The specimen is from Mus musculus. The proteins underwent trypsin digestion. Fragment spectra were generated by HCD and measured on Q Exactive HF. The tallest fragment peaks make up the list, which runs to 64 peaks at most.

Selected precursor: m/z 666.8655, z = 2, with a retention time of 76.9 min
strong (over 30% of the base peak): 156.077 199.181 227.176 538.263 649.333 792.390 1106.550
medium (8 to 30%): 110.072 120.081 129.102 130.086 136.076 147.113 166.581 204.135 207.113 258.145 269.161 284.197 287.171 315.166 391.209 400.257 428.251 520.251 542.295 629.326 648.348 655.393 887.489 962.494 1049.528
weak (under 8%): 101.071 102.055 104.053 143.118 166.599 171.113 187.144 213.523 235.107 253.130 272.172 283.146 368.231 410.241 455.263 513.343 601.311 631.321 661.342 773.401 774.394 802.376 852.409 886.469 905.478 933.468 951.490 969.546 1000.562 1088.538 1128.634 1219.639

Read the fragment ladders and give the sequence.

Precursor m/z = 666.8655, charge = 2+, neutral mass = 1331.716 Da.

y ladder, read from the C-terminal end, beginning with water plus a proton (19.018):
y1 156.077: +137.059 = H
y2 269.161: +113.084 = L/I
y3 368.231: +99.070 = V
y4 455.263: +87.032 = S
y5 542.295: +87.032 = S
y6 629.326: +87.031 = S
y7 792.390: +163.064 = Y
y8 905.478: +113.088 = L/I
y9 962.494: +57.016 = G
y10 1049.528: +87.034 = S
y11 1106.550: +57.022 = G
y12 1219.639: +113.089 = L/I
The gap from the last y ion to the whole peptide (MH+) is 113.08, which corresponds to L/I

b ladder from the N-terminus, baseline proton = 1.007:
b2 227.176: +226.169 = perhaps L/I + L/I
b3 284.197: +57.021 = G
b5 428.251: +144.054 = a gap that could be G + S

The sequence assigned to this spectrum is ILGSGIYSSSVLH, and its computed mass is 1331.709 Da. The ladders do not distinguish L from I.

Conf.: 99%
Labelled peaks: 156.077 = y1, 269.161 = y2, 368.231 = y3, 455.263 = y4, 542.295 = y5, 629.326 = y6, 315.166 = y6++, 792.390 = y7, 905.478 = y8, 962.494 = y9, 1049.528 = y10, 1106.550 = y11, 1219.639 = y12, 227.176 = b2, 284.197 = b3, 428.251 = b5, 1088.538 = y11-H2O, 601.311 = y12-H2O++, 410.241 = b5-H2O, 199.181 = a2, 400.257 = a5, 143.118 = internal LG-CO, 171.113 = internal LG, 258.145 = internal LGS, 110.072 = imm H, 136.076 = imm Y